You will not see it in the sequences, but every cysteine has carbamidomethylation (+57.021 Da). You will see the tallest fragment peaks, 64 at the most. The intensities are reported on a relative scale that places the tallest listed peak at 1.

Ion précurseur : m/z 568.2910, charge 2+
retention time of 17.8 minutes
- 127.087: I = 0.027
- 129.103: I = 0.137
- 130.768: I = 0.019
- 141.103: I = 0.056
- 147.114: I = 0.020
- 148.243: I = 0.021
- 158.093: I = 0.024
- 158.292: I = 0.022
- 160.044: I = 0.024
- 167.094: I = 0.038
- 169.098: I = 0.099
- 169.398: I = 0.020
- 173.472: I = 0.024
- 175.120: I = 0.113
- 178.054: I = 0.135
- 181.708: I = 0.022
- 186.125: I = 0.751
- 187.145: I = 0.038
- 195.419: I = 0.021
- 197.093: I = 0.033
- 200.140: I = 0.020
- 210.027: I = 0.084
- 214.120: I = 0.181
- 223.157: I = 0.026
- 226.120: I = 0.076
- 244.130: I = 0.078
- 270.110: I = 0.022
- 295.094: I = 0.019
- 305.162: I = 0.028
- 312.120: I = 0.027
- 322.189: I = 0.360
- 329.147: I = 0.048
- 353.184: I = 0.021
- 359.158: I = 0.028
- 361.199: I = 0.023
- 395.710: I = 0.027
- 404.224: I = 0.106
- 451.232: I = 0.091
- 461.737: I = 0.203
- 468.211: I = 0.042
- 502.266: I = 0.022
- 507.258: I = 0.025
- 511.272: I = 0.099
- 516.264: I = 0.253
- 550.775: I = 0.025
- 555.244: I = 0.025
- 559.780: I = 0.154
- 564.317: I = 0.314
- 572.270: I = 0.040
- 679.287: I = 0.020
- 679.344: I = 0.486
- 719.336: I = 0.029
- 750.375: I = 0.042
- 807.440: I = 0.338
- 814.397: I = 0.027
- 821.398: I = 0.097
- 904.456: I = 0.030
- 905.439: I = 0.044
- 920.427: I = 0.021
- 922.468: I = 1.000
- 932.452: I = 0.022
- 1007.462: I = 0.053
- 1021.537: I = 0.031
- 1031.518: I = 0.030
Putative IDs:
1. NVDKDLEFR (prob. 99%)
PTMs: none; Molecular formula: C49H78N14O17; Bond coverage: 8 of 8; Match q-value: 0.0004; Protein: Putative UDP-N-acetylglucosamine pyrophosphorylase (uap1, Q1PVM4); Residues: 466-474; Observed mass: 1134.567 Da; Order not fixed by the main ion series: none
Assigned peaks:
175.120: y1 +R
322.189: y2 +F
451.232: y3 +E
564.317: y4 +L
679.344: y5 +D
807.440: y6 +K
404.224: y6²⁺
922.468: y7 +D
461.737: y7²⁺
1021.537: y8 +V
511.272: y8²⁺
214.120: b2 +NV
329.147: b3 +D
572.270: b5 +KD
814.397: b7 +LE
158.093: y1-NH3
305.162: y2-NH3
395.710: y6-NH3²⁺
904.456: y7-H2O
905.439: y7-NH3
502.266: y8-H2O²⁺
197.093: b2-NH3
312.120: b3-NH3
555.244: b5-NH3
186.125: a2
559.780: precursor-NH3²⁺
244.130: int(DK)
359.158: int(DKD)

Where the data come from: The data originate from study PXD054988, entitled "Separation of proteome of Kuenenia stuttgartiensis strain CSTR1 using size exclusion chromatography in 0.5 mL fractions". The analysed material came from Candidatus Kuenenia stuttgartensis. Protease: trypsin. Acquired on Orbitrap Fusion with HCD.